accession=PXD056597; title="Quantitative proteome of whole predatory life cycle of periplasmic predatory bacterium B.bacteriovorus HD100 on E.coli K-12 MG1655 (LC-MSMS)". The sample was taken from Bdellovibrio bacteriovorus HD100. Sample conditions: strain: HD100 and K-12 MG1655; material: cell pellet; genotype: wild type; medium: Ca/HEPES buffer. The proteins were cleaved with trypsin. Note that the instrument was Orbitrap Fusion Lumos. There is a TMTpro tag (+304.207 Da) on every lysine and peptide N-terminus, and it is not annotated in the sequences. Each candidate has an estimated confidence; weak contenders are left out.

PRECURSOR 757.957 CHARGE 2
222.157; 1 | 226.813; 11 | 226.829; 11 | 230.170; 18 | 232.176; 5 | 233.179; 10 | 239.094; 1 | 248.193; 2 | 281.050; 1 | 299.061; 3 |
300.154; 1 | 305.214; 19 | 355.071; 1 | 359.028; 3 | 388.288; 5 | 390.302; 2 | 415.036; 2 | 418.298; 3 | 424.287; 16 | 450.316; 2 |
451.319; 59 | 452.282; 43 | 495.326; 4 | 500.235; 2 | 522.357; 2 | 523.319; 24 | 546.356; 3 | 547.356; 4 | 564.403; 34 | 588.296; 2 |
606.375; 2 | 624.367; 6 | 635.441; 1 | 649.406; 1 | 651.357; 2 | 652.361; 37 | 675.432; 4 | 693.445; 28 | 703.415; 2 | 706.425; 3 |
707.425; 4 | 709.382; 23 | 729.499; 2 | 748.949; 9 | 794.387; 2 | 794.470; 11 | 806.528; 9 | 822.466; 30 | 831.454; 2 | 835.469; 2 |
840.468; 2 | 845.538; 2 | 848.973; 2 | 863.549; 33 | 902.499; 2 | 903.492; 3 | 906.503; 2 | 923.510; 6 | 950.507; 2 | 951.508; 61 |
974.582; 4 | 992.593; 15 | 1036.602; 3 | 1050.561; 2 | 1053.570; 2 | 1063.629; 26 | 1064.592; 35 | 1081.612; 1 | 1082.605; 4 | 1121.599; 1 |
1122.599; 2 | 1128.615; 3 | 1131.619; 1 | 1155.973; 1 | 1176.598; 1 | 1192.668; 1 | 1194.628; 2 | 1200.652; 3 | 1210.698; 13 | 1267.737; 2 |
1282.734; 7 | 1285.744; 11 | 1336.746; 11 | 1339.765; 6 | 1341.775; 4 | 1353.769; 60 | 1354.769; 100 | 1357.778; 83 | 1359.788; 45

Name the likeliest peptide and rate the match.
FAEGLEIK
Probability: 0.99
Other candidates: n/a

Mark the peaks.
300.154: int. EGL | 305.214: tag ion | 424.287: a1 | 451.319: y1 | 452.282: b1 | 495.326: a2 | 523.319: b2 | 564.403: y2 | 624.367: a3 | 652.361: b3 | 675.432: y3-H2O | 693.445: y3 | 709.382: b4 | 748.949: precursor-H2O++ | 794.470: a5 | 806.528: y4 | 822.466: b5 | 845.538: y5-H2O | 863.549: y5 | 923.510: a6 | 951.508: b6 | 974.582: y6-H2O | 992.593: y6 | 1036.602: a7 | 1063.629: y7 | 1064.592: b7

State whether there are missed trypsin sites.
No.

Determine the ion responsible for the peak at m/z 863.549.
The peak at m/z 863.549 is assigned to y5, which represents the last 5 residues (GLEIK), charge 1+.